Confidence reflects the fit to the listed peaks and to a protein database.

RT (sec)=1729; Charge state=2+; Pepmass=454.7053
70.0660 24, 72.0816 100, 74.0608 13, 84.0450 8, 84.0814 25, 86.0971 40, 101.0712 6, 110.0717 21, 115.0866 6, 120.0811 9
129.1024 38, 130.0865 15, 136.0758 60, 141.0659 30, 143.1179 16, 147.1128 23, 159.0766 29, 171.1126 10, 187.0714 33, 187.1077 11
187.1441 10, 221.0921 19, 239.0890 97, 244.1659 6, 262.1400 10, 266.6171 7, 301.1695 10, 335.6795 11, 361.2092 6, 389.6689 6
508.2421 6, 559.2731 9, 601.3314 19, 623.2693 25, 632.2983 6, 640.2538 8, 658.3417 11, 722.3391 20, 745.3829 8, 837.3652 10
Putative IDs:
* ADVDM[Oxidation]VDK (confidence 99%)
Modified residues: oxidation on M5
Elemental formula: C36H61N9O16S
Theoretical neutral mass: 907.3957 Da
Error: +0.4 ppm
Share of listed intensity explained: 44%
Bond coverage: 7 of 7
Organism: Homo sapiens
Observed mass: 907.396 Da
Marked peaks:
72.0816  V immonium
84.0814  K-NH3 immonium
129.1024  y1-H2O
130.0865  y1-NH3
147.1128  y1
159.0766  a2
187.0714  b2
262.1400  y2
361.2092  y3
508.2421  y4
559.2731  y5-CH4SO
623.2693  y5
658.3417  y6-CH4SO
722.3391  y6
837.3652  y7

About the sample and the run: Biological source: Homo sapiens. Sample details: strain: HEK293T; material: cells (anti-FLAG immunoprecipitate); treatment: empty vector control; time: 48 h after transfection; extract: glycine eluate, trypsin digest. The proteins underwent trypsin digestion. Instrument and fragmentation method: Q Exactive, HCD.